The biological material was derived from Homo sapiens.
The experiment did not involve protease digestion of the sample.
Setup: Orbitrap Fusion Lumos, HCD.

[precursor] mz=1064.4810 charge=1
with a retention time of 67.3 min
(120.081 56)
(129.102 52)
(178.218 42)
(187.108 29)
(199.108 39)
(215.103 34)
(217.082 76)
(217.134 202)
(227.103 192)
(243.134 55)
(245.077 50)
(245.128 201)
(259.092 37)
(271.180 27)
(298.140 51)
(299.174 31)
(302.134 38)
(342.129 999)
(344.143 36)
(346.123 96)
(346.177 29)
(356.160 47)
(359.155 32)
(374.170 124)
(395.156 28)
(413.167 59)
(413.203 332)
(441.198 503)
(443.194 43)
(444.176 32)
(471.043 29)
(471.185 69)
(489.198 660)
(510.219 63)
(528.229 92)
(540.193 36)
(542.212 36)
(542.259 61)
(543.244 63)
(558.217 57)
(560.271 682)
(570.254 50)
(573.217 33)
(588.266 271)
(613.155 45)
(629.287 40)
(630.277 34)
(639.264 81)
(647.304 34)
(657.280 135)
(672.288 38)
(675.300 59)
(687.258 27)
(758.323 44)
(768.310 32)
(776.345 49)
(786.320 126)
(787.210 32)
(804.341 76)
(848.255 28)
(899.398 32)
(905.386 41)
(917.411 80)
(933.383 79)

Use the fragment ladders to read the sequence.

Precursor neutral mass is 1063.474 Da (m/z 1064.4810, charge state 1+).

For the b series, read from the N-terminus and start from a proton (1.007):
b2 245.128: +244.121 = a gap (could be F + P, or L/I + M, in either order)
b3 374.170: +129.042 = E
b4 489.198: +115.028 = D
b5 588.266: +99.068 = V
b6 675.300: +87.034 = S
b7 804.341: +129.041 = E
b8 933.383: +129.042 = E
The gap from the last b ion to the whole peptide (MH+, less water) is 113.09, which corresponds to L/I

These singly charged ions give only part of the sequence: [gap 244.121]EDVSEEL. L stands for leucine or isoleucine, which have the same mass.

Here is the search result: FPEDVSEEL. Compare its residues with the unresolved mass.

244.121: FP, 244.121 by calculation
Total: 1063.471 Da calculated, 1063.474 Da from the precursor.

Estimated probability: 99%
Explained peaks: F immonium (120.081) | a2 (217.134) | y2-H2O (243.134) | b2 (245.128) | int. DVS (302.134) | int. PED (342.129) | int. EDV (344.143) | int. SEE (346.123) | a3 (346.177) | b3 (374.170) | int. PEDV (441.198) | b4-H2O (471.185) | b4 (489.198) | int. PEDVS (528.229) | a5 (560.271) | b5-H2O (570.254) | b5 (588.266) | a6 (647.304) | b6 (675.300) | a7 (776.345) | b7 (804.341) | y8-H2O (899.398) | a8 (905.386) | y8 (917.411) | b8 (933.383)